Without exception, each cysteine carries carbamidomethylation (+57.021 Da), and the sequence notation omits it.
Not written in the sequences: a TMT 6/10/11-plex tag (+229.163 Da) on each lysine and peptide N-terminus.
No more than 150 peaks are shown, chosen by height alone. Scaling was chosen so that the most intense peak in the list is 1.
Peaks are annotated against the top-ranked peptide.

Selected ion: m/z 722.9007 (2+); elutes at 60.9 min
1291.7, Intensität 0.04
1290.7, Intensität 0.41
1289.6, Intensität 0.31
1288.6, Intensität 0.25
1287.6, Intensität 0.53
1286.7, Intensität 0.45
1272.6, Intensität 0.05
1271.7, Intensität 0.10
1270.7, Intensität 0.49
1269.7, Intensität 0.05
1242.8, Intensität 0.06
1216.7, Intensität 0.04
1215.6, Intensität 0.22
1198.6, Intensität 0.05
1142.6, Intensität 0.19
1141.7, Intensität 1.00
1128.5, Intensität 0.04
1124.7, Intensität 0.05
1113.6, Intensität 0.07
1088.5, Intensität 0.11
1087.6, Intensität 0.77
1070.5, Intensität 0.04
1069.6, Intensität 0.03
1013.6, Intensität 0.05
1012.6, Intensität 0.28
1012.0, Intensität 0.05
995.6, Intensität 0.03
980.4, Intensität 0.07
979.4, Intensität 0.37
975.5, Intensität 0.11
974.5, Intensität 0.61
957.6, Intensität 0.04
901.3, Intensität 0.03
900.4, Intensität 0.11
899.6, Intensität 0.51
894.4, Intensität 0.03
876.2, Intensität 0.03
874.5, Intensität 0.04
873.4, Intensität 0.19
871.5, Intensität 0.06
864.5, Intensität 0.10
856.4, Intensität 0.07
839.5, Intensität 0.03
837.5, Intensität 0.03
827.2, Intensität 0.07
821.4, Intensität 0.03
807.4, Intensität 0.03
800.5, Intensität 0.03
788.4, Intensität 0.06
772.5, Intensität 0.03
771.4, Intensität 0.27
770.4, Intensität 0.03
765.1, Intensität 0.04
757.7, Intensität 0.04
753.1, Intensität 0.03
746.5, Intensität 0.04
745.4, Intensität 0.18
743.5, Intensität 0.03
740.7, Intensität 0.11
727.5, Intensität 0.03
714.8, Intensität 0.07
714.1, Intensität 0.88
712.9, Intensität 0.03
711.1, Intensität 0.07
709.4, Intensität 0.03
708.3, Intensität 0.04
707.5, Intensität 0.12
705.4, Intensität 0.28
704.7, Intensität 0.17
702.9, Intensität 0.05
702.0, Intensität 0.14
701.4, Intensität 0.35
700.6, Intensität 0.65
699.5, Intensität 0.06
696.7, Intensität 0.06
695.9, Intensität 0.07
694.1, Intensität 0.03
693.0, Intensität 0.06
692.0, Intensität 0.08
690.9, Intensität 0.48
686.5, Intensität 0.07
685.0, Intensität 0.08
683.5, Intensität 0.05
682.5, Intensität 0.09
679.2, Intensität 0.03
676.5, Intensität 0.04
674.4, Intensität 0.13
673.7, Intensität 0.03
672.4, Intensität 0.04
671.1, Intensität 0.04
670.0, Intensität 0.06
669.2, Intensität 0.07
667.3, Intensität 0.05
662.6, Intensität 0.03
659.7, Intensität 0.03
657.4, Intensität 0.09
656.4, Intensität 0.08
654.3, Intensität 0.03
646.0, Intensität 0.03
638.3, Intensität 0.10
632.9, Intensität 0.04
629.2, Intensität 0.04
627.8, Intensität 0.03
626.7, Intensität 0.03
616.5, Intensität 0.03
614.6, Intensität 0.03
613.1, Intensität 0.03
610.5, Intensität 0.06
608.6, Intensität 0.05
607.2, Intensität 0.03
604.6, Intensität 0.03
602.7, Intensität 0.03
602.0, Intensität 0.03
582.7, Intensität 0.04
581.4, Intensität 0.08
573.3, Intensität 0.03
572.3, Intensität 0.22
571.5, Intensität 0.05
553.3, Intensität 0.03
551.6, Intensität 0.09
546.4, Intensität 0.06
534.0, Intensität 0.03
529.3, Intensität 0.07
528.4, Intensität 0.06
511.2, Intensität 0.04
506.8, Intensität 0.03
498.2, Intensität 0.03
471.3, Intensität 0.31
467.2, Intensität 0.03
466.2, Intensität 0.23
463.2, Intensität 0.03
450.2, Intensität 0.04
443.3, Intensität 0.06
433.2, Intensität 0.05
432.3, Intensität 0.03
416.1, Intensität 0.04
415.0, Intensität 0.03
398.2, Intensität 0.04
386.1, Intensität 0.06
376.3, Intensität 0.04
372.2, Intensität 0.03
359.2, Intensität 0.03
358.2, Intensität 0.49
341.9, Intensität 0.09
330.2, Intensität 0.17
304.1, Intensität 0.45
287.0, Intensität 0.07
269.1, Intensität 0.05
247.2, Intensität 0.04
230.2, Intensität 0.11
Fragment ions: 304.1 [y2+] | 433.2 [y3+] | 546.4 [y4+] | 674.4 [y5+] | 745.4 [y6+] | 873.4 [y7+] | 974.5 [y8+] | 1087.6 [y9+] | 358.2 [b1+] | 471.3 [b2+] | 572.3 [b3+] | 771.4 [b5+] | 899.6 [b6+] | 1012.6 [b7+] | 1141.7 [b8+] | 1270.7 [b9+] | 529.3 [y4-NH3+] | 657.4 [y5-NH3+] | 856.4 [y7-NH3+] | 1069.6 [y9-H2O+] | 1070.5 [y9-NH3+] | 682.5 [b4-H2O+] | 995.6 [b7-NH3+] | 1124.7 [b8-NH3+] | 330.2 [a1+] | 443.3 [a2+] | 672.4 [a4+] | 714.1 [parent-H2O++] | 359.2 [b1+ isotope] | 573.3 [b3+ isotope] | 746.5 [y6+ isotope] | 772.5 [b5+ isotope] | 874.5 [y7+ isotope] | 900.4 [b6+ isotope] | 975.5 [y8+ isotope] | 1013.6 [b7+ isotope] | 1088.5 [y9+ isotope] | 1142.6 [b8+ isotope] | 1271.7 [b9+ isotope]
Peptide call: QLTQAQLEER (prob. 99%)
Calculated mass: 1443.7884 Da; Precursor mass error: -1.1 ppm; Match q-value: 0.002; Protein match: Caveolae-associated protein 1 (Cavin1, O54724); Observed mass: 1443.787 Da; Cleavage: one end was not made by the enzyme

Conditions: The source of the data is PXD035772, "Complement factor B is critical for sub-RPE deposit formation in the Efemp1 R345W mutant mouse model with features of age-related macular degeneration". The sample derives from Mus musculus. Proteolysis was carried out with trypsin. Mass spectrometer Orbitrap Fusion Lumos, fragmentation CID. The fragment scans are low resolution (about ±0.5 m/z).